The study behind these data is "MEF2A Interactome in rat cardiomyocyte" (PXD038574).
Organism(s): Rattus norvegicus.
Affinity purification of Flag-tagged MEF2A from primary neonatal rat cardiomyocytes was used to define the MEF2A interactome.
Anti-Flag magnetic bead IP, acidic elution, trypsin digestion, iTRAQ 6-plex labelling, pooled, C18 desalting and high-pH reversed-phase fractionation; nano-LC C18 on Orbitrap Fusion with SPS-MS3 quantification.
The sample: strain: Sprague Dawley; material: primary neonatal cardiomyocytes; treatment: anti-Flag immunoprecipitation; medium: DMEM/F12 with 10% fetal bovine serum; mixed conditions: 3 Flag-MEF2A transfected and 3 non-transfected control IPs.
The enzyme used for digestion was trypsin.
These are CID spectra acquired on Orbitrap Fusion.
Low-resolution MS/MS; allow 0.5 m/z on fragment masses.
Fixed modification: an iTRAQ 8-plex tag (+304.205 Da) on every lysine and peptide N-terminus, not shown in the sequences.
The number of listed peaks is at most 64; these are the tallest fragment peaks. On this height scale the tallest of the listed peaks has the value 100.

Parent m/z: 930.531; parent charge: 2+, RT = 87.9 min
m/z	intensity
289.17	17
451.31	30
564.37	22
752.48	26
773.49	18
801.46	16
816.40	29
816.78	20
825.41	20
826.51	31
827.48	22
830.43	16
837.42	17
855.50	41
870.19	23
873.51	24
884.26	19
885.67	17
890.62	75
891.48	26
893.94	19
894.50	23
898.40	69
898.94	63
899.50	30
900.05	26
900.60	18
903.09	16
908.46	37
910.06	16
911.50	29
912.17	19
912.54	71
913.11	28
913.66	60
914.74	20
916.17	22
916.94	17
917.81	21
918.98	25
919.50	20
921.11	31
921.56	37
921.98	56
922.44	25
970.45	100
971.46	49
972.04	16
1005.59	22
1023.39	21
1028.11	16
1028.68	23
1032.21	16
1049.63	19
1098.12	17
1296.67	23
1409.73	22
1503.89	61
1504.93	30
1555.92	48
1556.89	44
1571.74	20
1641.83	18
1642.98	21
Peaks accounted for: 451.31 [y_1], 564.37 [y_2], 837.42 [b_5-H2O], 855.50 [b_5], 873.51 [y_5-NH3], 890.62 [y_5], 891.48 [y_5 isotope], 921.56 [precursor-H2O^2+], 970.45 [b_6], 971.46 [b_6 isotope], 1005.59 [y_6], 1296.67 [b_9], 1409.73 [b_10]
Best candidate: TNSTFN(deam)QVVLK - confident, 98%
Mods: deamidation on N6 | Elemental formula: C69[13C]14H138N20[15N]2O25 | Monoisotopic mass: 1859.0614 Da | Intensity explained: 26% | Bond coverage: 4 of 10 | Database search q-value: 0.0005 | Stretches of unproven order: T1-F5, Q7-V9